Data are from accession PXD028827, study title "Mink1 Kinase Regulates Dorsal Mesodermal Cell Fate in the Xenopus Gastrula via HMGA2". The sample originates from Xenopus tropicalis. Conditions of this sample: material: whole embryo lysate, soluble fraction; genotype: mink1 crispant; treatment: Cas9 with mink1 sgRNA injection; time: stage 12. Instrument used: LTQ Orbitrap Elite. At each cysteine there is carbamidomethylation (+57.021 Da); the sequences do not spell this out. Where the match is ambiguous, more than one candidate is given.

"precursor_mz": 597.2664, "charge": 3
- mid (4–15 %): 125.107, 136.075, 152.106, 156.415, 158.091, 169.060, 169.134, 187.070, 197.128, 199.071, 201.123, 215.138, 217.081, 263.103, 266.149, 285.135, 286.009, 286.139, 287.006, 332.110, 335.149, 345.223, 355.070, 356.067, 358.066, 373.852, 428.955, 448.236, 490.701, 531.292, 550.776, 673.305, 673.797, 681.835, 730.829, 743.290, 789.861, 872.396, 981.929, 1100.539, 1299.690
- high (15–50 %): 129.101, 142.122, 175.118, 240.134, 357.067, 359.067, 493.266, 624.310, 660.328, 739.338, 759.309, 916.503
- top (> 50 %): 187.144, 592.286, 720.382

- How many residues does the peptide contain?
  The peptide is 15 residues long.

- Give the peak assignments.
  m/z 158.091: y1-NH3+
m/z 175.118: y1+
m/z 187.144: a2+
m/z 197.128: b2-H2O+
m/z 199.071: TD-H2O internal
m/z 201.123: SL internal
m/z 215.138: b2+
m/z 217.081: TD internal
m/z 263.103: DF internal
m/z 332.110: TDD internal
m/z 335.149: y2+
m/z 448.236: y3+
m/z 493.266: y9-H3PO4++
m/z 550.776: b10-H3PO4++
m/z 592.286: y5+
m/z 624.310: y11-H3PO4++
m/z 673.305: y11++
m/z 673.797: y11++ 13C
m/z 681.835: y12-H3PO4++
m/z 720.382: y6+
m/z 730.829: y12++
m/z 739.338: y13-H3PO4++
m/z 789.861: y14-H3PO4++
m/z 916.503: y8+
m/z 1100.539: b10-H3PO4+

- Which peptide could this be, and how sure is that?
  LTDDFDS(+79.97)PVKGSLCR [0.99]

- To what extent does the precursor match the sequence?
  Expected m/z 597.2657; deviation +1.1 ppm.